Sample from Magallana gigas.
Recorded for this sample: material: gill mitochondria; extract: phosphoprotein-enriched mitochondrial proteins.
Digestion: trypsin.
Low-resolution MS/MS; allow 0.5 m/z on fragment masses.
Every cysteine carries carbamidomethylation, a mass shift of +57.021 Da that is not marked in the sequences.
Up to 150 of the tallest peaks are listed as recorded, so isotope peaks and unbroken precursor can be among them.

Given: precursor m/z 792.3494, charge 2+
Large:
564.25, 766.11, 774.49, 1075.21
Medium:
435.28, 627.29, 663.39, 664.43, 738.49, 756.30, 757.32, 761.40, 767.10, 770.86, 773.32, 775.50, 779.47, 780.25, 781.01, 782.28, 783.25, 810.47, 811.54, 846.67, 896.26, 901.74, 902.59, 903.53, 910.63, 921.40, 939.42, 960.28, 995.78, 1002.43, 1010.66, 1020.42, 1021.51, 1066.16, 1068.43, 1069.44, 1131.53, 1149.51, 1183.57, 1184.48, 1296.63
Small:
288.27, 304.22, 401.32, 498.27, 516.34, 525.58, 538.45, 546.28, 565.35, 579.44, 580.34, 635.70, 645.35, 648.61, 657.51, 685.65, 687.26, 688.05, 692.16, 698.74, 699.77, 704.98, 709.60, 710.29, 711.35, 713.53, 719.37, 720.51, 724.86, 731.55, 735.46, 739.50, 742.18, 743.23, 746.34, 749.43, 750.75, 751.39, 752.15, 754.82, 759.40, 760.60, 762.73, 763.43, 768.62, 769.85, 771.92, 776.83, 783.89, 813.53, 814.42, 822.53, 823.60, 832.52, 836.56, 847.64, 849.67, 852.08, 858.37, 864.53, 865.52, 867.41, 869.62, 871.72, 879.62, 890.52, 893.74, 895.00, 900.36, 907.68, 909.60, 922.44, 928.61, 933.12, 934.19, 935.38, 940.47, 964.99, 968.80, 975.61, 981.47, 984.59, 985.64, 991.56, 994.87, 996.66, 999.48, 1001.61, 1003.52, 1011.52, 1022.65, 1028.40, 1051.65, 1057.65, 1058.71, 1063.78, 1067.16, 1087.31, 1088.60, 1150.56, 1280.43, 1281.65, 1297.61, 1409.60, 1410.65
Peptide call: GTELDEEFVEMER
Match confidence: 99%
PTMs: none
Calculated mass: 1582.6821 Da
Precursor mass error: +1.4 ppm
Bonds covered: 11 of 12
Fragment ions: [(564.25, "y4"), (774.49, "b7"), (810.47, "y6"), (783.25, "precursor-H2O 2+"), (939.42, "y7"), (1183.57, "y9"), (1020.42, "b9"), (663.39, "y5"), (1068.43, "y8"), (435.28, "y3"), (756.30, "b7-H2O"), (921.40, "b8"), (1002.43, "b9-H2O"), (1021.51, "b9 iso1"), (775.50, "b7 iso1"), (1184.48, "y9 iso1"), (811.54, "y6 iso1"), (1149.51, "b10"), (1131.53, "b10-H2O"), (627.29, "b6-H2O"), (757.32, "b7-H2O iso1"), (1069.44, "y8 iso1"), (1296.63, "y10"), (664.43, "y5 iso1"), (940.47, "y7 iso1"), (713.53, "y11 2+"), (645.35, "b6"), (565.35, "y4 iso1"), (1297.61, "y10 iso1"), (516.34, "b5"), (1409.60, "b12"), (546.28, "y4-H2O"), (1150.56, "b10 iso1"), (1410.65, "b12 iso1"), (304.22, "y2"), (498.27, "b5-H2O"), (1003.52, "b9-H2O iso1"), (401.32, "b4"), (288.27, "b3")]